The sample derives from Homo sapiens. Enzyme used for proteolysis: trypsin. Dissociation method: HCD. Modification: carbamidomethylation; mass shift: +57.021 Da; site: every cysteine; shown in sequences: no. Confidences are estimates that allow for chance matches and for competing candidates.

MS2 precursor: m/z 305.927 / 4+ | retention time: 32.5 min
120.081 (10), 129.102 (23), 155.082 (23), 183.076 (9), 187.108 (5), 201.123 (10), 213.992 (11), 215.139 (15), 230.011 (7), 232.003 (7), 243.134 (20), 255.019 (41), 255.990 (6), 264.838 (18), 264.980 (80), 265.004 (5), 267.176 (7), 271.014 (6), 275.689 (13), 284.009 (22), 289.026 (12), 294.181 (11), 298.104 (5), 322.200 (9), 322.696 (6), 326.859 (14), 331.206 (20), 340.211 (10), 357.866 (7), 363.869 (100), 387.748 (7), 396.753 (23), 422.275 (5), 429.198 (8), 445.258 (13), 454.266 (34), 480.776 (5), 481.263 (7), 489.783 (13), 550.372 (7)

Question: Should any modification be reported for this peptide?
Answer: No, there is none to report.

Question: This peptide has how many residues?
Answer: 10 residues.

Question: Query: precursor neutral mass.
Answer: It comes to 1219.679 Da, via (m/z − 1.00728) × 4.

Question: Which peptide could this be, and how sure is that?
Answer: LEADLEKKFK, probability 0.99

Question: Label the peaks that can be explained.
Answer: 120.081 [immonium F] | 129.102 [y1-H2O] | 215.139 [a2] | 243.134 [b2] | 264.838 [y6³⁺] | 267.176 [y4-NH3²⁺] | 275.689 [y4²⁺] | 294.181 [y2] | 326.859 [y8³⁺] | 331.206 [y5-H2O²⁺] | 340.211 [y5²⁺] | 387.748 [y6-H2O²⁺] | 396.753 [y6²⁺] | 422.275 [y3] | 429.198 [b4] | 445.258 [y7-H2O²⁺] | 454.266 [y7²⁺] | 480.776 [y8-H2O²⁺] | 489.783 [y8²⁺] | 550.372 [y4]

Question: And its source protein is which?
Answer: Glutamine--tRNA ligase (QARS1, P47897), residues 181 to 190.

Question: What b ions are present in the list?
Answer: b2 and b4.

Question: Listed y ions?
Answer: y2, y3, y4, y5, y6, y7 and y8.